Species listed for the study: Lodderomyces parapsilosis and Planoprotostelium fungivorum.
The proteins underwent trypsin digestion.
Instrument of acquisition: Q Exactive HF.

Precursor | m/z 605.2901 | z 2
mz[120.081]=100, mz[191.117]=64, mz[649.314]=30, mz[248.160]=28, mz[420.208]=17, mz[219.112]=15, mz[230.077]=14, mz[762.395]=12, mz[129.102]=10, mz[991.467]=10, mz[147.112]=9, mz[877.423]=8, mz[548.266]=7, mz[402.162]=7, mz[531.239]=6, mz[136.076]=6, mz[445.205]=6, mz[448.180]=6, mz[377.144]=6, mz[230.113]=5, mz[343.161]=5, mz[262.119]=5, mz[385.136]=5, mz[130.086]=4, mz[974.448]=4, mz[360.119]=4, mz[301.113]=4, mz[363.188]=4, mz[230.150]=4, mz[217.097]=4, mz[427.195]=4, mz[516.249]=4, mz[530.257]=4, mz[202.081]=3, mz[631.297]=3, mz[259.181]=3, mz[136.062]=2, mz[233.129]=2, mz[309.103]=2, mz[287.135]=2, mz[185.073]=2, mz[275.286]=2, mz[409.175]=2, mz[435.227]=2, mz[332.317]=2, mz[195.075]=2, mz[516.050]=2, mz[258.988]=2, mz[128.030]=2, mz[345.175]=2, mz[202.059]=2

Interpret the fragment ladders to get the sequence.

The precursor ion (m/z 605.2901, charge 2+) has a neutral mass of 1208.566 Da.

y series, C-terminal residue first, counted from water plus a proton (19.018):
y1 147.112: +128.094 = K
y2 248.160: +101.048 = T
y3 363.188: +115.028 = D
y4 420.208: +57.020 = G
y5 548.266: +128.058 = Q
y6 649.314: +101.048 = T
y7 762.395: +113.081 = L/I
y8 877.423: +115.028 = D
y9 991.467: +114.044 = N
MH+ minus the last y ion: 218.11 = a gap that may be A + F (this step gives no order)

b series, N-terminal end first, starting from the mass of a proton (1.007):
b2 219.112: +218.105 = a gap that may be A + F (this step gives no order)
b4 448.180: +229.068 = a gap that may be D + N (this step gives no order)

That gives {218.105}NDLTQGDTK; these steps do not settle the rest. I and L are not distinguished.

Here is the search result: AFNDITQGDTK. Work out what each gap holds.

218.105: AF, 218.106 by calculation
Total: 1208.567 Da calculated, 1208.566 Da from the precursor.

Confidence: 99%
Annotated peaks:
147.11: y1
248.16: y2
363.19: y3
420.21: y4
548.27: y5
649.31: y6
762.40: y7
877.42: y8
991.47: y9
219.11: b2
448.18: b4
129.10: y1-H2O
130.09: y1-NH3
230.15: y2-H2O
345.18: y3-H2O
530.26: y5-H2O
531.24: y5-NH3
631.30: y6-H2O
974.45: y9-NH3
191.12: a2
202.08: internal ND-CO
230.08: internal ND
230.11: internal TQ
262.12: internal FN
287.14: internal TQG
301.11: internal QGD
343.16: internal NDI
377.14: internal FND
402.16: internal TQGD
120.08: immonium F